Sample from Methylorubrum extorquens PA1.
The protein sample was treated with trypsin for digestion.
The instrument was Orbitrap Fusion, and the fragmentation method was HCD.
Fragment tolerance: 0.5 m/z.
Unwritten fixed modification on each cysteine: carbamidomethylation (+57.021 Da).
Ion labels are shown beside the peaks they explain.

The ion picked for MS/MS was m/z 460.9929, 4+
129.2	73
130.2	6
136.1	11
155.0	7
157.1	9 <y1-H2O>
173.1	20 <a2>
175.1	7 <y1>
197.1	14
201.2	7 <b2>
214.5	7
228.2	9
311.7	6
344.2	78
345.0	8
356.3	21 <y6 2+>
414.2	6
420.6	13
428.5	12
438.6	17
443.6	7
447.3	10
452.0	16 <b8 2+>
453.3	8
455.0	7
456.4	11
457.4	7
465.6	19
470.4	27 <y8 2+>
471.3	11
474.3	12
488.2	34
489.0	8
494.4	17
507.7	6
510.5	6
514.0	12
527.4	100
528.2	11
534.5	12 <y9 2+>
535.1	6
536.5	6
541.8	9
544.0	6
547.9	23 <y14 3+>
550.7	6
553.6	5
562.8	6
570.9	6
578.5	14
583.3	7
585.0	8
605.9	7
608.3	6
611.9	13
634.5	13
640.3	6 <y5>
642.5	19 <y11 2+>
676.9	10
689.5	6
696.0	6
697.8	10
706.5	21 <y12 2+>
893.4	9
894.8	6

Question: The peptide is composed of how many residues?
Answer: 16 residues.

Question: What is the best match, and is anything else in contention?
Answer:
1. AETKQTDKVEAPDRPR [99%]

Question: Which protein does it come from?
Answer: Uncharacterized protein (KEC54_26920, A0A2N9AIA9), residues 2 to 17.

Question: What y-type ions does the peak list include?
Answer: y1, y5, y6, y8, y9, y11, y12 and y14.